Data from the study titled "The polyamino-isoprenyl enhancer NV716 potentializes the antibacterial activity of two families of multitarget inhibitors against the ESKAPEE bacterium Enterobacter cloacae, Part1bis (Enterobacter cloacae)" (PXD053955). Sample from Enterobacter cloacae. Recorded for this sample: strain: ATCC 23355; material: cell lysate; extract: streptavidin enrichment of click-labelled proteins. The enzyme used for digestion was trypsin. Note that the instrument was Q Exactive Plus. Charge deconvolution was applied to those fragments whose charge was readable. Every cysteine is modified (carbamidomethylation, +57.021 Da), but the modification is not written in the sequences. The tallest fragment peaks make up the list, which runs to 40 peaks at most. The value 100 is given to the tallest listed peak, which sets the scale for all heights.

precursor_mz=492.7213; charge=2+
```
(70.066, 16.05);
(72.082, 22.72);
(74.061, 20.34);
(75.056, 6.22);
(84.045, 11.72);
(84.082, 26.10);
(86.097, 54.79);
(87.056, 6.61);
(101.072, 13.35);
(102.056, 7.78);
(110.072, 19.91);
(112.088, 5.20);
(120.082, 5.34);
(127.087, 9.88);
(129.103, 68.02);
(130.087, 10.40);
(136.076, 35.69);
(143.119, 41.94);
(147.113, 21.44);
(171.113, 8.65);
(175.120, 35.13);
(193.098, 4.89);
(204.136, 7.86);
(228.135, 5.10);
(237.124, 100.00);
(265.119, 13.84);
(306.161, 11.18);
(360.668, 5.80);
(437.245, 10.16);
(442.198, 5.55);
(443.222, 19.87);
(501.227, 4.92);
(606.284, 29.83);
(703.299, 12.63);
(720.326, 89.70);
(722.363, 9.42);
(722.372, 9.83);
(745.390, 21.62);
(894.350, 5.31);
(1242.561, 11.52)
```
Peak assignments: {"a1+": 74.061, "imm(N)": 87.056, "imm(H)": 110.072, "imm(R-NH3)": 112.088, "imm(Y)": 136.076, "y1+": 175.120, "a2+": 237.124, "b2+": 265.119, "y2+": 306.161, "y5++": 360.668, "y6++": 442.198, "y3+": 443.222, "y4+": 606.284, "y5-NH3+": 703.299, "y5+": 720.326}
Peptide call: TYNYHMR
Match confidence: 99%
Modifications: none; Molecular formula: C43H61N13O12S; Matched intensity: 50%; Bond coverage: 6 of 6; Neutral mass: 983.428 Da; Order taken from the database: none